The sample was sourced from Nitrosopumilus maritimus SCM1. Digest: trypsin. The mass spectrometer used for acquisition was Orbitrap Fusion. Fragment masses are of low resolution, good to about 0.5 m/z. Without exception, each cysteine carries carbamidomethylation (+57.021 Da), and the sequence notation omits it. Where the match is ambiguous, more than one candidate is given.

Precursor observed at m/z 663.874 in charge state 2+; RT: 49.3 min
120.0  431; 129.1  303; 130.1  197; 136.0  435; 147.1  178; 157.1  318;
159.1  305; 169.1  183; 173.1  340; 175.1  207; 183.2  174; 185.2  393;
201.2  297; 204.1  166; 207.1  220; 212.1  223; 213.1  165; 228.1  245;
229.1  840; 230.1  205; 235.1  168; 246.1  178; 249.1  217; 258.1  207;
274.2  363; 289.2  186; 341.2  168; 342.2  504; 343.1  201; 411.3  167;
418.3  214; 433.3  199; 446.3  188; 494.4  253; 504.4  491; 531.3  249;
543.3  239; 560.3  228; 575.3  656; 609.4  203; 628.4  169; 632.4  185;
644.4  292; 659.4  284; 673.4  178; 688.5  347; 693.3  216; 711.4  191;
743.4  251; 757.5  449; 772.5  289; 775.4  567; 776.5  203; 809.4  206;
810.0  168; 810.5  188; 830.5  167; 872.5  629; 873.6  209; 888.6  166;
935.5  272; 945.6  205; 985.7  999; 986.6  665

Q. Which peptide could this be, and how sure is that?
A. NNILDLLIENR [0.99]

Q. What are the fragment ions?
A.
| m/z | ion |
|---|---|
| 985.7 | y8 |
| 229.1 | b2 |
| 986.6 | y8 M+1 |
| 872.5 | y7 |
| 342.2 | b3 |
| 757.5 | y6 |
| 157.1 | y1-H2O |
| 201.2 | a2 |
| 644.4 | y5 |
| 531.3 | y4 |
| 212.1 | b2-NH3 |
| 418.3 | y3 |
| 873.6 | y7 M+1 |
| 175.1 | y1 |
| 289.2 | y2 |

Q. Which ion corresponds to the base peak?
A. The ion y8 gives the peak at m/z 985.7; it corresponds to the last 8 residues (LDLLIENR), charge 1+.

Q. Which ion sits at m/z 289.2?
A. m/z 289.2 is due to y2, that is, the last 2 residues (NR), charge 1+.